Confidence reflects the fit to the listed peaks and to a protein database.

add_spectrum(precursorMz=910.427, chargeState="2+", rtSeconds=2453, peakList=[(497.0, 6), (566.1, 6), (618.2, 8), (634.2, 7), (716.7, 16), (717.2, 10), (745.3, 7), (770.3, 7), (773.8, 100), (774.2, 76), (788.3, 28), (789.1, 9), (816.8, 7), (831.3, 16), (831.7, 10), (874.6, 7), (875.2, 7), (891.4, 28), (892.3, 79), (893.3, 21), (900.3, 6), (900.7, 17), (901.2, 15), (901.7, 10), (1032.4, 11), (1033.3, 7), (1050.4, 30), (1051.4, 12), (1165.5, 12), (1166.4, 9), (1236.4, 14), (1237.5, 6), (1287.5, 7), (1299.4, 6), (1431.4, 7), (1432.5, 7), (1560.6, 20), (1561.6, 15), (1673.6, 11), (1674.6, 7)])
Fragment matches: y6 (788.3); y8 +FD (1050.4); y9 +D (1165.5); y10 +A (1236.4); y12 +PV (1432.5); y12++ (717.2); y13++ +G (745.3); y14++ +G (773.8); y15++ +N[Deamidated] (831.3); b11 (1032.4); b14 +RNE (1431.4); b15 +E (1560.6); b16 +L (1673.6); b7-H2O (566.1); b10-NH3 (900.3); precursor-H2O++ (901.2); y6 isotope (789.1); y8 isotope (1051.4); y9 isotope (1166.4); y10 isotope (1237.5); b15 isotope (1561.6); b16 isotope (1674.6)
Sequence: ASN[Deamidated]GGPVADFDRNEELK
Assignment confidence: 98%
Mods: deamidation on N3
Intensity explained: 52%
Backbone bonds with an ion: 11 of 16
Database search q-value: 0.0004
Protein: Pyruvate dehydrogenase E1 component subunit alpha (pdhA, A0A154IDE7)
Protein positions: 22-38

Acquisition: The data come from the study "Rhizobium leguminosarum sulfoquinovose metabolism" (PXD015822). Taxonomy: Rhizobium cf. leguminosarum. Experimental condition: material: whole cell lysate; treatment: sulfoquinovose. Peptides were generated by digestion with trypsin. The instrument in this experiment was LTQ Orbitrap Elite; ions were fragmented by CID. Fragment tolerance: 0.5 m/z.